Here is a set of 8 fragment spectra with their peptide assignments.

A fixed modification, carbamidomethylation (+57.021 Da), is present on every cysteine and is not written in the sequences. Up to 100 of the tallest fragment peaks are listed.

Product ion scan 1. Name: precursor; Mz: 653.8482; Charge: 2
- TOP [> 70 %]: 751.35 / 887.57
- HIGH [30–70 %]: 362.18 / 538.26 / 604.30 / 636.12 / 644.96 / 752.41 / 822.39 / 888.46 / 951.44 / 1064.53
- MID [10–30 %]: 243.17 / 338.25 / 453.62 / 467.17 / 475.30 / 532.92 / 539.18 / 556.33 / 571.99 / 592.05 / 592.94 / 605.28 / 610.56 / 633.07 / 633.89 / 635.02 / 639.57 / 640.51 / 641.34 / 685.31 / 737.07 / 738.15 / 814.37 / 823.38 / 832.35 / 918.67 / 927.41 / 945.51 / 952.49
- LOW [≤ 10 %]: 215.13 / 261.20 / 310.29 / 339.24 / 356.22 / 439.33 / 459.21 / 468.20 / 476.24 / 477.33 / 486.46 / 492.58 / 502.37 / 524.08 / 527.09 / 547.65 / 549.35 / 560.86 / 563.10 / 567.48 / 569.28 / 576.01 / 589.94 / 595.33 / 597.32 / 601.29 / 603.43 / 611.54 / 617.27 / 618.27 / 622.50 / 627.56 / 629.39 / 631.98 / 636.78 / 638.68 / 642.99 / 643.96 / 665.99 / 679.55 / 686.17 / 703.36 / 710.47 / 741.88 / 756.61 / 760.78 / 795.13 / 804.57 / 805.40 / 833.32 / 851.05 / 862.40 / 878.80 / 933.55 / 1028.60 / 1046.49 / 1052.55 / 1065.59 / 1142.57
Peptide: ELIEAFEITNK, probability 0.99
Identified fragments:
261.20: y(2)
362.18: y(3)
475.30: y(4)
604.30: y(5)
751.35: y(6)
822.39: y(7)
951.44: y(8)
1064.53: y(9)
532.92: y(9)++
356.22: b(3)
556.33: b(5)
703.36: b(6)
832.35: b(7)
945.51: b(8)
805.40: y(7)-NH3
338.25: b(3)-H2O
467.17: b(4)-H2O
538.26: b(5)-H2O
685.31: b(6)-H2O
814.37: b(7)-H2O
927.41: b(8)-H2O
1142.57: b(10)-H2O
215.13: a(2)
243.17: b(2) or y(2)-H2O
644.96: p-H2O++
468.20: b(4)-H2O isotope
539.18: b(5)-H2O isotope
605.28: y(5) isotope
686.17: b(6)-H2O isotope
752.41: y(6) isotope
823.38: y(7) isotope
833.32: b(7) isotope
952.49: y(8) isotope
1065.59: y(9) isotope

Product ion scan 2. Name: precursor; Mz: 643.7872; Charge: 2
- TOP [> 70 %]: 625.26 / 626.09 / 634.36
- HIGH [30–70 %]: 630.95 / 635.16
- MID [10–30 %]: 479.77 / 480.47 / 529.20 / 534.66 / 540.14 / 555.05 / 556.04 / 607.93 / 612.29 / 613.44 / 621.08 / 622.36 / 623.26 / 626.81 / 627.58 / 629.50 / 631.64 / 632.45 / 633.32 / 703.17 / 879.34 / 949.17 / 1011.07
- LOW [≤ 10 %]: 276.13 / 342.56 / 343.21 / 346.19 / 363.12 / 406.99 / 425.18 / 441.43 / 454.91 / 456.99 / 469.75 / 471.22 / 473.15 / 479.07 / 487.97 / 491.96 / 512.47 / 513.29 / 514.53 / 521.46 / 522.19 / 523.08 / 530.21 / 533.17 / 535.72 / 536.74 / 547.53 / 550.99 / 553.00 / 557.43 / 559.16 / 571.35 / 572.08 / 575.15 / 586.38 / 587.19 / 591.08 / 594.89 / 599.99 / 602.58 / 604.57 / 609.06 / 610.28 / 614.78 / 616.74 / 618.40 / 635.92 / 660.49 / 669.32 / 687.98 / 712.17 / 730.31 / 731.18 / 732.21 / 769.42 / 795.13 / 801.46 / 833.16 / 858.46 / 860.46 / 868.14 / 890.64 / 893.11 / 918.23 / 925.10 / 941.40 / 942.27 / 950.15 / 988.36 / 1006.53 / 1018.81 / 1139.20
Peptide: M(ox)QSEFDGLSTR, probability 0.90
Identified fragments:
622.36: b(5)-NH3
634.36: p-H2O++

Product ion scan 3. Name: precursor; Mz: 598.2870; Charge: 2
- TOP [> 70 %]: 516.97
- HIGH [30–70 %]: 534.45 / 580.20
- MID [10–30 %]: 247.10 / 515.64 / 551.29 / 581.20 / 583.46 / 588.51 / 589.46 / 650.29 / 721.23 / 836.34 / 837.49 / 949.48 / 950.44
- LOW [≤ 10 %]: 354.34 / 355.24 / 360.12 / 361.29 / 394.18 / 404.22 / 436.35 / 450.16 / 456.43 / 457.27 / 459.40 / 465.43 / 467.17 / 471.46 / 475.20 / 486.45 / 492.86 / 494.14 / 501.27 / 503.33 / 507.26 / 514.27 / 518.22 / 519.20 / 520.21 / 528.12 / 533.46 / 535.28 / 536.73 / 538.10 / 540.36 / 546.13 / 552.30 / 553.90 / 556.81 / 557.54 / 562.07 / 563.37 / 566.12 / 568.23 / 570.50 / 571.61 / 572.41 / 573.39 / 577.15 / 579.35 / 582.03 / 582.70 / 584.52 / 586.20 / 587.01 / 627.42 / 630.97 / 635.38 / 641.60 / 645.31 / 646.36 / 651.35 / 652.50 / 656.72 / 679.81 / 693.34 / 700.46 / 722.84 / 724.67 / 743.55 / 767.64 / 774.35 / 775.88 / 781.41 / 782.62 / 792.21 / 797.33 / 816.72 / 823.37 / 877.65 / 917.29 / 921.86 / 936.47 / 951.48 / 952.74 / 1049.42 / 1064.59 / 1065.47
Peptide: MDLDAVFEQK, probability 0.99
Identified fragments:
404.22: y(3)
551.29: y(4)
650.29: y(5)
721.23: y(6)
836.34: y(7)
949.48: y(8)
1064.59: y(9)
247.10: b(2)
360.12: b(3)
475.20: b(4)
546.13: b(5)
645.31: b(6)
1049.42: b(9)
457.27: b(4)-H2O
774.35: b(7)-H2O
589.46: p-H2O++
552.30: y(4) isotope
1065.47: y(9) isotope

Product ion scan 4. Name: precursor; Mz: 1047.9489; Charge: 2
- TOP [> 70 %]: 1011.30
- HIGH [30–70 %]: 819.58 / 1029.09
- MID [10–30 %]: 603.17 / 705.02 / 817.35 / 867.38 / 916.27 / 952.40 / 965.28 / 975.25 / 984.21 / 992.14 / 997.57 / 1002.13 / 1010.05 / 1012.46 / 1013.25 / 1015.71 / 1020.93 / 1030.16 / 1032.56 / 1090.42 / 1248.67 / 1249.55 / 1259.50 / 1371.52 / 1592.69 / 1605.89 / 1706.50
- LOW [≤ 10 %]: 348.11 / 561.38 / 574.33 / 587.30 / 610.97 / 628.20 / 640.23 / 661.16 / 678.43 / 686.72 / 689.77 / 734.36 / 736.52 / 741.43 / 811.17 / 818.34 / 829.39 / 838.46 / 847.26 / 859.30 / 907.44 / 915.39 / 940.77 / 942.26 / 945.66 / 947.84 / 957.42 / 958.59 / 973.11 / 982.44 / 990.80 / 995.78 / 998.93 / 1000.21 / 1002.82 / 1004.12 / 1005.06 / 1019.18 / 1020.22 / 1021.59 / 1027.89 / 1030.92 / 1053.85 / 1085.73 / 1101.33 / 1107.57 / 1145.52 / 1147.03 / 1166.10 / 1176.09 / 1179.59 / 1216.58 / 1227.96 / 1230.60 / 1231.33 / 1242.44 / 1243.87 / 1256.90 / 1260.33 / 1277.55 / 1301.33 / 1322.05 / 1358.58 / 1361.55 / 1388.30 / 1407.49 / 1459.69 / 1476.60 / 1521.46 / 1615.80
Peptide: ASTETEDLSEDVEADNQNK, probability 0.99
Identified fragments:
1032.56: y(9)
1248.67: y(11)
1361.55: y(12)
1476.60: y(13)
1605.89: y(14)
734.36: b(7)
847.26: b(8)
1277.55: b(12)
1592.69: b(15)
1230.60: y(11)-H2O
829.39: b(8)-H2O
1259.50: b(12)-H2O
819.58: a(8)
1260.33: b(12)-H2O isotope

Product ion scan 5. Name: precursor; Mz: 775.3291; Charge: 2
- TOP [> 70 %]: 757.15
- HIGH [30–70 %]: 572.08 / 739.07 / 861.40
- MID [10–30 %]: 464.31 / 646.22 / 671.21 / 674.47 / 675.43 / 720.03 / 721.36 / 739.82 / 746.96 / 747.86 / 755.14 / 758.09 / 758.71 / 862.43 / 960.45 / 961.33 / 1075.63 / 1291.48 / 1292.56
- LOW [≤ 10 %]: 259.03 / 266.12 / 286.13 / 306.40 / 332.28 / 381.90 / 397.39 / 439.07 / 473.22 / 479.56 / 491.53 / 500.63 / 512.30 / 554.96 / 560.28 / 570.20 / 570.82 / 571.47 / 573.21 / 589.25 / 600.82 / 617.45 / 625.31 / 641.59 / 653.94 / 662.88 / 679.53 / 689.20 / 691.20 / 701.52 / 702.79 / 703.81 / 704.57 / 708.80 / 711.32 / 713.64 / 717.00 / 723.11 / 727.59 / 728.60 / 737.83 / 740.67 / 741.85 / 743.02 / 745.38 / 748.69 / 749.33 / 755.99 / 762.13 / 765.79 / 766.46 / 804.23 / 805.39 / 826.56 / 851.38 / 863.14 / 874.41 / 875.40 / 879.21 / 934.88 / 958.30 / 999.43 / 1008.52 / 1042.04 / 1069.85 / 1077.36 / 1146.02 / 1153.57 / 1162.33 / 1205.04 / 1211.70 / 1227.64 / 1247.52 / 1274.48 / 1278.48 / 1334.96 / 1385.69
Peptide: EESEDVGEDGNIEK, probability 0.99
Identified fragments:
560.28: y(5)
675.43: y(6)
804.23: y(7)
861.40: y(8)
960.45: y(9)
1075.63: y(10)
1291.48: y(12)
646.22: y(12)++
689.20: b(6)
875.40: b(8)
572.08: b(5)-H2O
671.21: b(6)-H2O
1385.69: b(13)-H2O
573.21: b(5)-H2O isotope
805.39: y(7) isotope
862.43: y(8) isotope
961.33: y(9) isotope

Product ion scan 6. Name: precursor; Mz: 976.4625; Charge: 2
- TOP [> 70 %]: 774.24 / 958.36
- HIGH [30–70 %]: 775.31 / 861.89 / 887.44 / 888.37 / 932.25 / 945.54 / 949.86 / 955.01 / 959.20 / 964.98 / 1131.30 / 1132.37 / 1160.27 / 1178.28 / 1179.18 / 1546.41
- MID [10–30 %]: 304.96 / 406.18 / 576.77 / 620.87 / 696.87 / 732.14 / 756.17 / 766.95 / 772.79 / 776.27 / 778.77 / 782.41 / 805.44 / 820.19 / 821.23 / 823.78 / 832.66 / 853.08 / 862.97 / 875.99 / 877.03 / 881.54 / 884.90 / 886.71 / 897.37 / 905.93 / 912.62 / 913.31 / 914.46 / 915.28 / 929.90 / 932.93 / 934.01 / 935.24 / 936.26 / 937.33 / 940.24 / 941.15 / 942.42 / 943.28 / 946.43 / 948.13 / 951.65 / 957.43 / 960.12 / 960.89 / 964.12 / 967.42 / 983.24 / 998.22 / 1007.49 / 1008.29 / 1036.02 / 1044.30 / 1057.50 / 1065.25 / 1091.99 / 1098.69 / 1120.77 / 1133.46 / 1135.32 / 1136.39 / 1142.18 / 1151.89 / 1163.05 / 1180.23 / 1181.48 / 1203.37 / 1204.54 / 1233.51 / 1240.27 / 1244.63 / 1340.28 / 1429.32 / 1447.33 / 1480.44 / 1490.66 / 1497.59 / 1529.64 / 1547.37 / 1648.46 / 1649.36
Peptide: SAFAEDEADELPTAVTASK, probability 0.99
Identified fragments:
304.96: y(3)
406.18: y(4)
774.24: y(8)
887.44: y(9)
1131.30: y(11)
823.78: y(16)++
897.37: y(17)++
932.93: y(18)++
821.23: b(8)
1065.25: b(10)
1178.28: b(11)
1447.33: b(14)
1546.41: b(15)
732.14: b(7)-H2O
1160.27: b(11)-H2O
967.42: p-H2O++
775.31: y(8) isotope
1132.37: y(11) isotope
1179.18: b(11) isotope
1547.37: b(15) isotope

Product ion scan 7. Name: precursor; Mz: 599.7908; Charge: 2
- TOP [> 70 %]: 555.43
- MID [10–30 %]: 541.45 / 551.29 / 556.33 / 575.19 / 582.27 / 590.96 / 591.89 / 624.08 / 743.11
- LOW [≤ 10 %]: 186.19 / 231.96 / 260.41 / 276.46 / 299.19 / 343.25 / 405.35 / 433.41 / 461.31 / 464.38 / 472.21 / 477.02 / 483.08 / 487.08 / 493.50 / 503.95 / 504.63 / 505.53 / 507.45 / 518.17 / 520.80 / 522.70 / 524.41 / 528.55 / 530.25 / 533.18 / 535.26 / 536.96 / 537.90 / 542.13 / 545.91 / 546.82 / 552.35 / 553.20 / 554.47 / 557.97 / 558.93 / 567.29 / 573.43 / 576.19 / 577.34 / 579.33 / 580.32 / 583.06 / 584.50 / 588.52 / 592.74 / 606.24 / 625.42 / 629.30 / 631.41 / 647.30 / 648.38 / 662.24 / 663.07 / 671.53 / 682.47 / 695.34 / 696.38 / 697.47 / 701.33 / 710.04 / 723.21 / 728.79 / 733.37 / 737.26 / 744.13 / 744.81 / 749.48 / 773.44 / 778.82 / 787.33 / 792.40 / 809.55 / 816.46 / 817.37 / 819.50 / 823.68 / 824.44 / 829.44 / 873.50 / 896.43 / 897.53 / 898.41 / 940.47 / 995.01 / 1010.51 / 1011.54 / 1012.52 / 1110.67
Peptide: FVEGAASSFNVA, probability 0.90
Identified fragments:
624.08: y(6)
695.34: y(7)
575.19: b(6)
662.24: b(7)
896.43: b(9)
1010.51: b(10)
606.24: y(6)-H2O
590.96: p-H2O++
663.07: b(7) isotope
696.38: y(7) isotope

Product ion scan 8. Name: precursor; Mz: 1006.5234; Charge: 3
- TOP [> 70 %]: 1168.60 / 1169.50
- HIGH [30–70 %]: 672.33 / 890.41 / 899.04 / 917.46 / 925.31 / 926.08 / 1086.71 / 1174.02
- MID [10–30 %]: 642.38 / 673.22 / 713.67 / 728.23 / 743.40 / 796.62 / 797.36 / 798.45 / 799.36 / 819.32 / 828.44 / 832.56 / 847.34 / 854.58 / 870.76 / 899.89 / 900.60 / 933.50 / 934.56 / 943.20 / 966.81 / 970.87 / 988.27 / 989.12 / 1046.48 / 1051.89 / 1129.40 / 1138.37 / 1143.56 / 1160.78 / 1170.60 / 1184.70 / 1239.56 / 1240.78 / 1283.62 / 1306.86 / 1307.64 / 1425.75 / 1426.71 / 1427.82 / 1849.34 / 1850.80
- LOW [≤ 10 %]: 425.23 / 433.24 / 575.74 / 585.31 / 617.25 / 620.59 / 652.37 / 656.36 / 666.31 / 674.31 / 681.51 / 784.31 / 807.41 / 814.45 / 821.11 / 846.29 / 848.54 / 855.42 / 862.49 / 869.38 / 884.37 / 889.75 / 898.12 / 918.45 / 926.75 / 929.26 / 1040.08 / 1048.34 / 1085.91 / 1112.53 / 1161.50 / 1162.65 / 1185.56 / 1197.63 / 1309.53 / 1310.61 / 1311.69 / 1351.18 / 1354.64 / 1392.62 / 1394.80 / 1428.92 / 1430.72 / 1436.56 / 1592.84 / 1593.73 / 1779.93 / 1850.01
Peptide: ELGVSAAAFAPAVVAAPGGAAAPAADAAPAVEEK, probability 0.90
Identified fragments:
672.33: y(6)
743.40: y(7)
814.45: y(8)
1168.60: y(12)
1239.56: y(13)
1310.61: y(14)
1592.84: y(18)
832.56: y(19)++
1086.71: y(25)++
1184.70: b(13)
1283.62: b(14)
1354.64: b(15)
1425.75: b(16)
854.58: b(20)++
890.41: b(21)++
1850.01: b(22)
925.31: b(22)++
1138.37: b(27)++
1174.02: b(28)++
828.44: b(9)-H2O
797.36: y(8)-NH3 or y(18)++
917.46: b(10) or y(21)++
673.22: y(6) isotope
1169.50: y(12) isotope
1185.56: b(13) isotope
1311.69: y(14) isotope
1426.71: b(16) isotope
1593.73: y(18) isotope

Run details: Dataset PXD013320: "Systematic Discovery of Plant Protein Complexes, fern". The material is from Ceratopteris richardii. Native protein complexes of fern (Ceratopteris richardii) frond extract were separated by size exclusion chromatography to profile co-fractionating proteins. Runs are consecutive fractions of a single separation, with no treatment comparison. The protein sample was treated with trypsin for digestion. The mass spectrometer used for acquisition was Orbitrap Fusion. Fragment tolerance: 0.5 m/z.